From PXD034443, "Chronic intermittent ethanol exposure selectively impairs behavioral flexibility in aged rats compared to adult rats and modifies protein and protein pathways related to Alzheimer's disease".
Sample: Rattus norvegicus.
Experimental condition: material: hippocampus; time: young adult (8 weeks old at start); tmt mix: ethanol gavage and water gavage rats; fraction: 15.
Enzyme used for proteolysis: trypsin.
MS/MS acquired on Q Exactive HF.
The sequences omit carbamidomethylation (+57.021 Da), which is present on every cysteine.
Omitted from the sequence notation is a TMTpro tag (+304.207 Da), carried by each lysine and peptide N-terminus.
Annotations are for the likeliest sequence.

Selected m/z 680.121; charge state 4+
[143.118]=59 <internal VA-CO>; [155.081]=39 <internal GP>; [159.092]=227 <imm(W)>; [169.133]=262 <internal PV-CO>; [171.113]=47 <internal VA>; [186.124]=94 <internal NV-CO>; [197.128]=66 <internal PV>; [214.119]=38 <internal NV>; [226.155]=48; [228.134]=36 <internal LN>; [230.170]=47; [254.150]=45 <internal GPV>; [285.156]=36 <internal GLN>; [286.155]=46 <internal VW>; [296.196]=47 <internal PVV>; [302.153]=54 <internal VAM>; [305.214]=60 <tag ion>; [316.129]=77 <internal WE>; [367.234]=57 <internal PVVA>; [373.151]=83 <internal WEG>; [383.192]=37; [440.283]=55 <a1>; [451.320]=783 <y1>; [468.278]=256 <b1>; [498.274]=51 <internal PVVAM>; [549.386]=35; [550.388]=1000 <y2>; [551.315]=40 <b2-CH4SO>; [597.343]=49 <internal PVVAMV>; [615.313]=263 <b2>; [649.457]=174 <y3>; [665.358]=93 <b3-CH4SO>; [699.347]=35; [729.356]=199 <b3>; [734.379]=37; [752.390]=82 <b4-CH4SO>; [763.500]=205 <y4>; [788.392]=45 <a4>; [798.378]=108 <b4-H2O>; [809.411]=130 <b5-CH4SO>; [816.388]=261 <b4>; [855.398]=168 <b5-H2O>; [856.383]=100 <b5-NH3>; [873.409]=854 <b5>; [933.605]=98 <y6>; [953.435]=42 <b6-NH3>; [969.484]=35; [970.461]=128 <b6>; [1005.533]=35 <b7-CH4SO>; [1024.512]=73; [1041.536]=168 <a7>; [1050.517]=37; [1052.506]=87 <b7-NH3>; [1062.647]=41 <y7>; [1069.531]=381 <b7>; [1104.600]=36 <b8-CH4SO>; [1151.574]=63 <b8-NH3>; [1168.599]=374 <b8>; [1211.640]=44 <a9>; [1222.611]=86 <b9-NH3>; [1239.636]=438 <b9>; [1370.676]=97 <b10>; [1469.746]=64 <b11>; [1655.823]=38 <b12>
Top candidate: YM[+15.9949]NSGPVVAMVWEGLNVVK
Confidence: almost certain, 99%
Formula: C111[13C]14H199N25[15N]4O33S2; Theoretical neutral mass: 2716.4578 Da; Cleavages seen: 17 of 18; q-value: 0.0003; Species: Rattus norvegicus; Order not fixed by the main ion series: G14-L15